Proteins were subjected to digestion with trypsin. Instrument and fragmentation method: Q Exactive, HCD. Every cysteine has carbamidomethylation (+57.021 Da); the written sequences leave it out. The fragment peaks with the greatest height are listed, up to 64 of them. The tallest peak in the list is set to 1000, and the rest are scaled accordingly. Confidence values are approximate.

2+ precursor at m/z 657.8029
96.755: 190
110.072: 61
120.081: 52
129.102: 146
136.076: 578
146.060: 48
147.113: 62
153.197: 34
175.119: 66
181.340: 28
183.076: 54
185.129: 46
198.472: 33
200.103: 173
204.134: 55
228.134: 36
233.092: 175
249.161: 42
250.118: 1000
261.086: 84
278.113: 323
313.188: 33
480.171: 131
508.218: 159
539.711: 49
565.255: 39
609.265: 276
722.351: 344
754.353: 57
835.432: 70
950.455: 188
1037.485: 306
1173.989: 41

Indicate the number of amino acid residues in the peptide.
Number of residues: 12.

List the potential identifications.
NYSDIITGSCGK (secure)

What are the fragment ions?
147.113: y1
204.134: y2
508.218: y5
609.265: y6
722.351: y7
835.432: y8
950.455: y9
1037.485: y10
278.113: b2
480.171: b4
129.102: y1-18
261.086: b2-17
250.118: a2
136.076: imm Y

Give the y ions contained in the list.
y1, y2, y5, y6, y7, y8, y9 and y10.

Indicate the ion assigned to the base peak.
You are looking at a2 at m/z 250.118, which corresponds to the first 2 residues (NY), charge 1+, minus CO.

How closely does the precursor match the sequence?
Computed m/z 657.8034, giving -0.7 ppm error.